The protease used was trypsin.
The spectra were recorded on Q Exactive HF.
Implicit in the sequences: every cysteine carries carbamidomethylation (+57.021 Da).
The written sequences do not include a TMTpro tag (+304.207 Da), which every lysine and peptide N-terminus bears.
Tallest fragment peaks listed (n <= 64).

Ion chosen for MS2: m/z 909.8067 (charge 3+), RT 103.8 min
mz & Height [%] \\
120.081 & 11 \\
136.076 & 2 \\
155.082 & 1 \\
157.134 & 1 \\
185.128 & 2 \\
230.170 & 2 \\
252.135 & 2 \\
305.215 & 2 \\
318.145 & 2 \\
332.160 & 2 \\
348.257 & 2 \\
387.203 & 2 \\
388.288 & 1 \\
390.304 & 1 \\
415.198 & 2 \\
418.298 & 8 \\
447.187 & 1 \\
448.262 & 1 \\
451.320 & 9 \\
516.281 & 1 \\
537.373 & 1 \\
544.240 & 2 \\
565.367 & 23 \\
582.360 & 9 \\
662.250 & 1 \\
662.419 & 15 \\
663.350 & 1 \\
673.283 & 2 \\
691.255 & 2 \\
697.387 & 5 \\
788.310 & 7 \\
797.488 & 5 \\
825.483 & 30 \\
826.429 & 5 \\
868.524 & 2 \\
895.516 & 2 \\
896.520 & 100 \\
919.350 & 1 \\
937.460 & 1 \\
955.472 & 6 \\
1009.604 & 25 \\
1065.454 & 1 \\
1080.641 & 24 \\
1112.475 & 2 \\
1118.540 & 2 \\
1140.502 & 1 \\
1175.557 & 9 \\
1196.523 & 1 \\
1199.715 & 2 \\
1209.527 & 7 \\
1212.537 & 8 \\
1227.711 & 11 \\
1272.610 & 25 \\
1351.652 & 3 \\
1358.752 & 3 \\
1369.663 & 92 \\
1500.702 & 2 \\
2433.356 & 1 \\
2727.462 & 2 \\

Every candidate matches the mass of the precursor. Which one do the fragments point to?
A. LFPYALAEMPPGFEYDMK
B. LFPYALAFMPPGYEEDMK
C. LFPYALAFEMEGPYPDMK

(B)

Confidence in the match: 0.99
Labelled peaks: 896.520 is b5, 1369.663 is y9, 825.483 is b4, 1272.610 is y8, 1009.604 is b6, 1080.641 is b7, 565.367 is b2, 662.419 is b3, 120.081 is imm(F), 1227.711 is b8, 451.320 is y1, 1175.557 is y7, 582.360 is y2, 418.298 is b1, 955.472 is y5, 697.387 is y3, 826.429 is y4, 797.488 is a4, 1351.652 is y9-H2O, 1358.752 is b9, 332.160 is int. PYA, 1199.715 is a8, 136.076 is imm(Y), 415.198 is int. PPGY, 1118.540 is y6, 673.283 is int. PPGYEE, 305.215 is intact tag, 868.524 is a5, 252.135 is int. PPG, 544.240 is int. PPGYE, 185.128 is int. AL, 1500.702 is y10, 318.145 is int. PGY, 691.255 is int. PGYEED, 155.082 is int. PG, 537.373 is a2, 663.350 is int. PYALAF, 447.187 is int. PGYE, 390.304 is a1, 157.134 is int. AL-CO, 516.281 is int. PYALA, 937.460 is y5-H2O